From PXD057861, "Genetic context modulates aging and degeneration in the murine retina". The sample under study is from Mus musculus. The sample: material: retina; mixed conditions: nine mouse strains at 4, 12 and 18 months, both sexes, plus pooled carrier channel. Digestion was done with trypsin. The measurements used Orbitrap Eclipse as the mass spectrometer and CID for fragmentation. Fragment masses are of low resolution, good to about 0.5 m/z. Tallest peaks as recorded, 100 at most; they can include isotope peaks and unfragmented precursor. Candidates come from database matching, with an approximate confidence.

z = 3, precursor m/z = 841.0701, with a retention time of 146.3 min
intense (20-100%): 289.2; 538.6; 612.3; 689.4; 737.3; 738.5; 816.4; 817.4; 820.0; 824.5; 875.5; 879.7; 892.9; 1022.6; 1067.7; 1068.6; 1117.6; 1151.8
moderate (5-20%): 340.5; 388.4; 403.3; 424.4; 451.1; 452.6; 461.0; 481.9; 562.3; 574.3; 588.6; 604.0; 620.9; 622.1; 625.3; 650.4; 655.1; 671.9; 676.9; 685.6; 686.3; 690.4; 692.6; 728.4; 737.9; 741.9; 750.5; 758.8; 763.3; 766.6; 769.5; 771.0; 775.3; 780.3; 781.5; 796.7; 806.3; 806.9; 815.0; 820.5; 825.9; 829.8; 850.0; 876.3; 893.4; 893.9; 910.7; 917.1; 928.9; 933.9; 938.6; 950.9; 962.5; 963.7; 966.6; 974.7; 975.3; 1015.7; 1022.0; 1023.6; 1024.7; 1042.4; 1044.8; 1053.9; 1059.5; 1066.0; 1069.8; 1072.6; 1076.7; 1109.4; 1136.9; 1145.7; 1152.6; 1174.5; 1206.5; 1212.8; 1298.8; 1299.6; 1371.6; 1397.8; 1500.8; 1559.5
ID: [TMTpro]-FGIDPQNM[Oxidation]FEFWDWVGGR - 99%
Mods: a TMTpro tag on the N-terminus and oxidation on M8; Formula: C112[13C]7H162N26[15N]2O31S; Calculated mass: 2520.1857 Da; Mass error: +1.1 ppm; Intensity explained: 36%; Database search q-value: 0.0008; From protein: Glucose-6-phosphate isomerase (Gpi, P06745); Observed mass: 2520.188 Da
Assigned peaks: 1067.7 b14++, 612.3 b8++, 689.4 y6+, 737.3 b4+, 1151.8 y9+, 875.5 y7+, 289.2 y3+, 1022.6 y8+, 892.9 y14++, 1152.6 y9+ isotope, 917.1 b12++, 750.5 b10++, 815.0 b11-H2O++, 690.4 y6+ isotope, 574.3 y5+, 1145.7 b16++, 974.7 b13++, 686.3 b9++, 1298.8 y10+, 424.4 a1+, 780.3 y12++, 1076.7 b7+, 676.9 b9-H2O++, 1023.6 y8+ isotope, 962.5 b6+, 388.4 y4+